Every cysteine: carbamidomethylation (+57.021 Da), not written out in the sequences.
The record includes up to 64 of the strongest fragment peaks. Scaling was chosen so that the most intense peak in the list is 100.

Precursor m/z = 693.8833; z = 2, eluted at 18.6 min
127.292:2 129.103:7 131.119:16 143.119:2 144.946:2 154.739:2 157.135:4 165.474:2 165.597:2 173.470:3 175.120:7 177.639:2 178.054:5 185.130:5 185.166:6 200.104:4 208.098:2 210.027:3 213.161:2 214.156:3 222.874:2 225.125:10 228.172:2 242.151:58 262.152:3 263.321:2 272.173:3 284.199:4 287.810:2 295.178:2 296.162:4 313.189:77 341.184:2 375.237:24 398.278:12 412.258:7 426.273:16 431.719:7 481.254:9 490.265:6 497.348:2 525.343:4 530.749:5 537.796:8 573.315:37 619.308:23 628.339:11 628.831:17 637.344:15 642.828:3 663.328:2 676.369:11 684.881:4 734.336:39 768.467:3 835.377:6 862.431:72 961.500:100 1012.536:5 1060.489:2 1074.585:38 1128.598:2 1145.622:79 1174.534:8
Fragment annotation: 175.12 y1 +R, 262.15 y2 +S, 375.24 y3 +L, 490.27 y4 +D, 619.31 y5 +E, 734.34 y6 +D, 862.43 y7 +K, 431.72 y7²⁺, 961.50 y8 +V, 481.25 y8²⁺, 1074.59 y9 +I, 537.80 y9²⁺, 1145.62 y10 +A, 573.32 y10²⁺, 637.34 y11²⁺ +Q, 242.15 b2 +LQ, 313.19 b3 +A, 426.27 b4 +I, 525.34 b5 +V, 768.47 b7 +KD, 1012.54 b9 +ED, 1128.60 y10-NH3, 628.34 y11-H2O²⁺, 628.83 y11-NH3²⁺, 225.13 b2-NH3, 295.18 b3-H2O, 296.16 b3-NH3, 214.16 a2, 398.28 a4, 497.35 a5, 684.88 p-H2O²⁺, 157.14 internal AI-CO, 185.13 internal AI, 185.17 internal IV-CO, 200.10 internal QA, 213.16 internal IV, 228.17 internal VK, 284.20 internal AIV, 412.26 internal QAIV
Sequence: LQAIVKDEDLSR
Conf.: very strong, 99%
Modified residues: none
Matched intensity: 88%
Bond coverage: 11 of 11
Protein: ATP-dependent protease ATPase subunit HslU (hslU, Q1PX11)
Location: 437-448
Protein's organism: Kuenenia stuttgartiensis
Stretches of unproven order: none

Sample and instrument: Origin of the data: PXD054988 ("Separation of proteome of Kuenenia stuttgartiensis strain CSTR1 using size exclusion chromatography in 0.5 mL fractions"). Species: Candidatus Kuenenia stuttgartensis. enzyme=trypsin. Fragment spectra were generated by HCD and measured on Orbitrap Fusion.